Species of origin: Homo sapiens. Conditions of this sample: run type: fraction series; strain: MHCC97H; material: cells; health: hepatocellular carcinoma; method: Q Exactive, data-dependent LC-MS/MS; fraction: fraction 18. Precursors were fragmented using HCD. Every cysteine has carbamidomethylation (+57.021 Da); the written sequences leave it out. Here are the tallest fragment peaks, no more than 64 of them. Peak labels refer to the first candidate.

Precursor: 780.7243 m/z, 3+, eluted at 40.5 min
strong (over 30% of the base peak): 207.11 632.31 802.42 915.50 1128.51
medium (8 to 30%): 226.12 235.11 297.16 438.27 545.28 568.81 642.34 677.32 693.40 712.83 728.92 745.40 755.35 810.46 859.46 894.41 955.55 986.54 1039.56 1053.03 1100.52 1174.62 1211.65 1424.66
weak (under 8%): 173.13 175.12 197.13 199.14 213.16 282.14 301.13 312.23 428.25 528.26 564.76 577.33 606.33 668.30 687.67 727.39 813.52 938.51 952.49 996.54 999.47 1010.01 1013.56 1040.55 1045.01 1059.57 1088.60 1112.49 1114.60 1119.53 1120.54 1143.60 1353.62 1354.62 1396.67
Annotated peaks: 175.12 y1 | 545.28 y4 | 632.31 y5 | 745.40 y6 | 802.42 y7 | 915.50 y8 | 986.54 y9 | 1114.60 y10 | 1211.65 y11 | 606.33 y11++ | 952.49 y16++ | 1053.03 y18++ | 235.11 b2 | 755.35 b6 | 999.47 b8 | 1128.51 b9 | 564.76 b9++ | 1353.62 b11 | 677.32 b11++ | 1424.66 b12 | 712.83 b12++ | 528.26 y4-NH3 | 727.39 y6-H2O | 668.30 b11-H2O++ | 207.11 a2 | 1100.52 a9 | 1396.67 a12 | 226.12 int PQ | 297.16 int PQA | 1354.62 b11 isotope
Proposed peptide: SFSNYRPFEPQALGLSPSWR as its M+1 isotope
Confidence: 90%
Alternatives: -
Modified residues: none
Molecular formula: C108H155N29O30
Backbone bonds with an ion: 13 of 19
From protein: Selenide, water dikinase 2 (SEPHS2, Q99611)
Organism: Homo sapiens
Precursor neutral mass: 2339.151 Da (M+1 peak)
Residues whose order the peaks leave open: S1-F2, S3-N4, Y5-R6, P7-F8, P17-W19